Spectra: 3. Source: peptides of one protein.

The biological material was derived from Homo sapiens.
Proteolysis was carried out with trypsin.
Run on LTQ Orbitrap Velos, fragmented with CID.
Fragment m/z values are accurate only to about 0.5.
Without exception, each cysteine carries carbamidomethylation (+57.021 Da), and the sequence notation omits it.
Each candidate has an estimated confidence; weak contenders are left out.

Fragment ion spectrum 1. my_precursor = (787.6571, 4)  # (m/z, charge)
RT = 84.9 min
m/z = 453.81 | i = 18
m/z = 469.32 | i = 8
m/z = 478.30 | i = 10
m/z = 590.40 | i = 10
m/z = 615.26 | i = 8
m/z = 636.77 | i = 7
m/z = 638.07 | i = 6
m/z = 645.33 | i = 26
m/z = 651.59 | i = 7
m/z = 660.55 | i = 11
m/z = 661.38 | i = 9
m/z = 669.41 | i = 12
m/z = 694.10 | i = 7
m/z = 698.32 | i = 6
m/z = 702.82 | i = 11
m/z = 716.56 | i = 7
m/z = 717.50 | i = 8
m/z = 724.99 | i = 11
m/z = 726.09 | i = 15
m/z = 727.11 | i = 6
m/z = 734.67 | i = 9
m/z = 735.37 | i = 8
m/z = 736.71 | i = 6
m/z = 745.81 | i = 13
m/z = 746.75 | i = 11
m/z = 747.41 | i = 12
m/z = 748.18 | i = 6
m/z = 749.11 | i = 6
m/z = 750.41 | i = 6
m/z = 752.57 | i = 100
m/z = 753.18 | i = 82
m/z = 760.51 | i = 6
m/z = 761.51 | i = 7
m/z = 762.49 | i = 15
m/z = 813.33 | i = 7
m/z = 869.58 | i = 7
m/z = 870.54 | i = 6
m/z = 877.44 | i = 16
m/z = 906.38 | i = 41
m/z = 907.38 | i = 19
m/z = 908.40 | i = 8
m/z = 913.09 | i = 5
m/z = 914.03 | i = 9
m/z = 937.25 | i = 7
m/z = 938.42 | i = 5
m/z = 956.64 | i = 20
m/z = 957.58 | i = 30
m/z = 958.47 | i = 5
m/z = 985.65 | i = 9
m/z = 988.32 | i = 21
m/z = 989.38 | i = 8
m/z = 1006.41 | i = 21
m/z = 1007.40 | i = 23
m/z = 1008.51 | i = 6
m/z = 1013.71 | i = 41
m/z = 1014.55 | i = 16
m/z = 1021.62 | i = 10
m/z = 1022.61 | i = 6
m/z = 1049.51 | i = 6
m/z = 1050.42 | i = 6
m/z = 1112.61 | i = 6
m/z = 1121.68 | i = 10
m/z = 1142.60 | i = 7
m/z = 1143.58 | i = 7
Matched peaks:
ion	m/z
y(5)	615.26
y(6) +H	752.57
y(8) +PG	906.38
y(8)^2	453.81
y(9) +T	1007.40
y(13)^2	724.99
y(17)^2	956.64
y(19)^2 +EG	1049.51
b(8)^2	469.32
b(10)^2 +LE	590.40
b(12)^2 +GT	669.41
b(13)^2 +L	726.09
b(18)^2	1021.62
b(20)^2 +VT	1121.68
y(6)-17	735.37
y(8) 13C	907.38
y(9) 13C	1008.51
Rank 1: ALSDHHIYLEGTLLK[Label:13C(6)15N(2)]PNMVTPGHACTQK[Label:13C(6)15N(2)], almost certain, 99%

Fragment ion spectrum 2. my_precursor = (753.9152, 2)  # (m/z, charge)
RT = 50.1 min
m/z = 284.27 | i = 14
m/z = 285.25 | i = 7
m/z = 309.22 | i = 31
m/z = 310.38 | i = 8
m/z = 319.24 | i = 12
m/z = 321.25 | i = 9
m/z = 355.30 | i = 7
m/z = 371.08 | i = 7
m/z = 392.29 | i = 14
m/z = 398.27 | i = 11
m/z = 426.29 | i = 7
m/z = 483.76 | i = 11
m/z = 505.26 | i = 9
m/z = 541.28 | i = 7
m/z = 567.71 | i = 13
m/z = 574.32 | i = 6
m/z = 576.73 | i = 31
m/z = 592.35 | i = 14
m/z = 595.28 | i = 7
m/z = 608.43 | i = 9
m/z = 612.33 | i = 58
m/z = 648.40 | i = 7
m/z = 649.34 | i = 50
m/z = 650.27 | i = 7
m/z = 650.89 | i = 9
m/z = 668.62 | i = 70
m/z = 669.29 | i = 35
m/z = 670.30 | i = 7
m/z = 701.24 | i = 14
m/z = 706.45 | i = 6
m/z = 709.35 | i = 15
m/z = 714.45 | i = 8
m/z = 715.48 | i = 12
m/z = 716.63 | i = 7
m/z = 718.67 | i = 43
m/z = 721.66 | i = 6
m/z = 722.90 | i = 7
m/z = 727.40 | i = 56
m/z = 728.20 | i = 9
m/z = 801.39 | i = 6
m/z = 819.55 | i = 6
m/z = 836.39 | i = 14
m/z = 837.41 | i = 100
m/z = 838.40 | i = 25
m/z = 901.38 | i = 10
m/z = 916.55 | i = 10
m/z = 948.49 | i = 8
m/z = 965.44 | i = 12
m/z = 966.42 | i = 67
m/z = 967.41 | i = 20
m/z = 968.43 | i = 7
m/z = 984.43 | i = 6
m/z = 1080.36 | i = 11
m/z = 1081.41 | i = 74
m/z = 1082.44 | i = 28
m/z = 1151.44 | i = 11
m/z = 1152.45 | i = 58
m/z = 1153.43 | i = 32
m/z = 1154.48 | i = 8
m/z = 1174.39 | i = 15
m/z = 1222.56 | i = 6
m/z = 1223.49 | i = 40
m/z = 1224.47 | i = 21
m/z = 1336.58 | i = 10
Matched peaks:
ion	m/z
y(2) +K[Label:13C(6)15N(2)]R[Label:13C(6)15N(4)]	321.25
y(3) +A	392.29
y(4) +I	505.26
y(5) +S	592.35
y(6) +G	649.34
y(8) +ST	837.41
y(9) +E	966.42
y(9)^2	483.76
y(10) +D	1081.41
y(11) +A	1152.45
y(11)^2	576.73
y(12) +A	1223.49
y(12)^2	612.33
y(13) +L	1336.58
y(13)^2	668.62
b(3) +GIL	284.27
b(4) +A	355.30
b(5) +A	426.29
b(6) +D	541.28
y(5)-18	574.32
y(8)-18	819.55
y(9)-18	948.49
b(11)-18	984.43
a(5)	398.27
y(6) 13C	650.27
y(8) 13C	838.40
y(9) 13C	967.41
y(10) 13C	1082.44
y(11) 13C	1153.43
y(12) 13C	1224.47
Rank 1: GILAADESTGSIAK[Label:13C(6)15N(2)]R[Label:13C(6)15N(4)], almost certain, 99%

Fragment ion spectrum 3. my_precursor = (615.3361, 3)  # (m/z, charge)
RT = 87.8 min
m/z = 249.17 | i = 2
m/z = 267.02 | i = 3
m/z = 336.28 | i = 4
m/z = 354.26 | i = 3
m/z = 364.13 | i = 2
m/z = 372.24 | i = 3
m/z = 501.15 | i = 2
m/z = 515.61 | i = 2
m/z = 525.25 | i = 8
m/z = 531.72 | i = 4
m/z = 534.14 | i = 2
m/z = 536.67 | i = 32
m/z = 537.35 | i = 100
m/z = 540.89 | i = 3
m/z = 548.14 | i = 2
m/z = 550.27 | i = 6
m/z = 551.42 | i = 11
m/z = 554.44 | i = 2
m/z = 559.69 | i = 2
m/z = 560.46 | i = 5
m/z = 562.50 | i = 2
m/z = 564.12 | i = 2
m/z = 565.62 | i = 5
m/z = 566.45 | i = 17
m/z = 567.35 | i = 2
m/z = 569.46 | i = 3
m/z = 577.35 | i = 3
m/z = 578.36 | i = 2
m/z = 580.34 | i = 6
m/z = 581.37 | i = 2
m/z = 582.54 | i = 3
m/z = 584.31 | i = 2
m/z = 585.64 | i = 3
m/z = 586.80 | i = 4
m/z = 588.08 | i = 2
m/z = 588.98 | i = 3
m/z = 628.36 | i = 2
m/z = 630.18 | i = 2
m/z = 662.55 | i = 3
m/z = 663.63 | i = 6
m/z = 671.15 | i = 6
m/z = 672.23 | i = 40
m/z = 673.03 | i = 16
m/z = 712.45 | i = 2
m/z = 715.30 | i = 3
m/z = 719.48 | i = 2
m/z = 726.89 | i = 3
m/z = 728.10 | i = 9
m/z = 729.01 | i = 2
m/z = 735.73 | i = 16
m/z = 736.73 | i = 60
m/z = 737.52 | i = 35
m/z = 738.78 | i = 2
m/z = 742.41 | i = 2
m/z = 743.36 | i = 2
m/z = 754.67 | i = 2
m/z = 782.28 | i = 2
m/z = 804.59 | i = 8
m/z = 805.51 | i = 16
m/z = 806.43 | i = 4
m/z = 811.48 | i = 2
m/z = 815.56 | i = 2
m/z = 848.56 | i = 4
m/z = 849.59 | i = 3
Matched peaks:
ion	m/z
y(5)	628.36
y(10)^2	551.42
y(12)^2 +EI	672.23
y(13)^2 +E	736.73
y(14)^2 +H	805.51
y(14)^3	537.35
y(15)^3 +S	566.45
b(4)	501.15
b(6) +EI	743.36
y(13)-18^2	728.10
Rank 1: FSHEEIAMATVTALR[Label:13C(6)]R[Label:13C(6)], almost certain, 99%

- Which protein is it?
  Fructose-bisphosphate aldolase A (ALDOA, P04075).

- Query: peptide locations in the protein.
  GILAADESTGSIAKR (29-43), ALSDHHIYLEGTLLKPNMVTPGHACTQK (216-243), FSHEEIAMATVTALRR (244-259).

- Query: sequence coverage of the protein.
  The covered part amounts to 59 of 364 residues (16%).